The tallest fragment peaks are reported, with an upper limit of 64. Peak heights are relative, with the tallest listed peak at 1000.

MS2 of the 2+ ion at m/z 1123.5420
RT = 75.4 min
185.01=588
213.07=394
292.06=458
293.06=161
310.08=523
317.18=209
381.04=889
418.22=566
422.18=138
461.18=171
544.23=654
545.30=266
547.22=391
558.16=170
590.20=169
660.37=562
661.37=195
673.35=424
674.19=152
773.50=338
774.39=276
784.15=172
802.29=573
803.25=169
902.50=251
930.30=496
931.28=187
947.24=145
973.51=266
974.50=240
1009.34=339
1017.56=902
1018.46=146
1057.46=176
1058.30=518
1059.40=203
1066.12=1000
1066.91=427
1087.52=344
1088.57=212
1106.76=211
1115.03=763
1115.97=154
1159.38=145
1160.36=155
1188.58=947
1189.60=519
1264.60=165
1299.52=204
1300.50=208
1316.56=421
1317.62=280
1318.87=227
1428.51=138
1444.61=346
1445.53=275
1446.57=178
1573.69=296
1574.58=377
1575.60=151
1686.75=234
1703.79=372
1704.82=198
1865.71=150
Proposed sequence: DPPAYEEQQTNAEILETGIK (firm, 99%)
Mods: none | Explained intensity: 73% | Bonds covered: 17 of 19 | From protein: ATP synthase subunit beta (atpD, D6GTR0) | Protein's organism: Filifactor alocis | Measured neutral mass: 2245.069 Da | Order not shown by the fragments: G18-K20
Ions assigned: a(2) (185.01) | b(2) (213.07) | b(3)-H2O (292.06) | b(3) (310.08) | y(3) (317.18) | b(4) (381.04) | y(4) (418.22) | b(5) (544.23) | b(5) 13C (545.30) | y(5) (547.22) | y(6) (660.37) | y(6) 13C (661.37) | b(6) (673.35) | b(6) 13C (674.19) | y(7) (773.50) | b(7)-H2O (784.15) | b(7) (802.29) | b(7) 13C (803.25) | y(8) (902.50) | b(8) (930.30) | b(8) 13C (931.28) | y(9) (973.51) | y(18) 2+ (1017.56) | b(9) (1058.30) | b(9) 13C (1059.40) | y(19) 2+ (1066.12) | y(10) (1087.52) | y(10) 13C (1088.57) | b(10) (1159.38) | y(11) (1188.58) | y(11) 13C (1189.60) | y(12)-NH3 (1299.52) | y(12)-NH3 13C (1300.50) | y(12) (1316.56) | y(12) 13C (1317.62) | y(13) (1444.61) | y(13) 13C (1445.53) | y(14) (1573.69) | y(16) (1865.71)

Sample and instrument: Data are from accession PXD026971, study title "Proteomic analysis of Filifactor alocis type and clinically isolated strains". Organism(s): Filifactor alocis. Sample details: material: cells; medium: fastidious anaerobe agar; time: 3 days; extract: tryptic digest (PreOmics iST). The peptides come from proteins digested with trypsin. The peptide ions were fragmented by HCD; the mass spectrometer was Orbitrap Fusion. Fragment masses are of low resolution, good to about 0.5 m/z.